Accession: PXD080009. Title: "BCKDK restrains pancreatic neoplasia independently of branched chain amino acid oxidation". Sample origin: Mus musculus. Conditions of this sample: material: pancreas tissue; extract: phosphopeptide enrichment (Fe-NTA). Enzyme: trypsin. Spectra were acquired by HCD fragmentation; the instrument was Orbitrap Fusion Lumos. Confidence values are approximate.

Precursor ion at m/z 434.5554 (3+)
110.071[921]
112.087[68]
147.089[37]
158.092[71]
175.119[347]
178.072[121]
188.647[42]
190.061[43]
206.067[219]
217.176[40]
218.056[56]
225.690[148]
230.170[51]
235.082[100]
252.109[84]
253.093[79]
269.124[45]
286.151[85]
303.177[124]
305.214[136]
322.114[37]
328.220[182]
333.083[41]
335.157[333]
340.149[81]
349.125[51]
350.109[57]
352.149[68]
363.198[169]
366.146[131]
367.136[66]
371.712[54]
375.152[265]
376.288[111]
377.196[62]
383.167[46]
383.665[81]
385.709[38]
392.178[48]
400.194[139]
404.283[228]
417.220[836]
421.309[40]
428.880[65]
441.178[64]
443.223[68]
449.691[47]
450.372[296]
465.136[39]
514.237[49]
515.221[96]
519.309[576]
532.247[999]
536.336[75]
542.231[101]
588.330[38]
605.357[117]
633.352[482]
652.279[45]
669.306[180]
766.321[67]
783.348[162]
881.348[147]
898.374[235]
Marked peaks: y1 +R (175.119), y2 +Q (303.177), y3 +N (417.220), y4 +D (532.247), y5 +H (669.306), y5++ (335.157), y6 +N (783.348), y6++ (392.178), y7 +D (898.374), y7++ (449.691), b1 +(tmtpro)-V (404.283), b2 +D (519.309), b3 +N (633.352), b4++ +H (385.709), b5++ +D (443.223), y1-NH3 (158.092), y2-NH3 (286.151), y3-NH3 (400.194), y4-H2O (514.237), y4-NH3 (515.221), y5-NH3 (652.279), y6-NH3 (766.321), y6-NH3++ (383.665), y7-NH3 (881.348), y7-NH3++ (441.178), b4-NH3++ (377.196), a1 (376.288), a3 (605.357), p-NH3+++ (428.880), int(NH) (252.109), int(HD) (253.093), int(DNH) (367.136), H immonium (110.071), R-NH3 immonium (112.087), cleaved tag (305.214)
ID: (tmtpro)-VDNHDNQR (0.99)
Mods: a TMTpro tag on the N-terminus; Elemental formula: C46[13C]7H85N17[15N]2O19; Calculated monoisotopic mass: 1300.6445 Da; Mass error: -0.1 ppm; Explained intensity: 73%; Neutral mass: 1300.644 Da; Termini: one end was not made by the enzyme; Order not fixed by the main ion series: none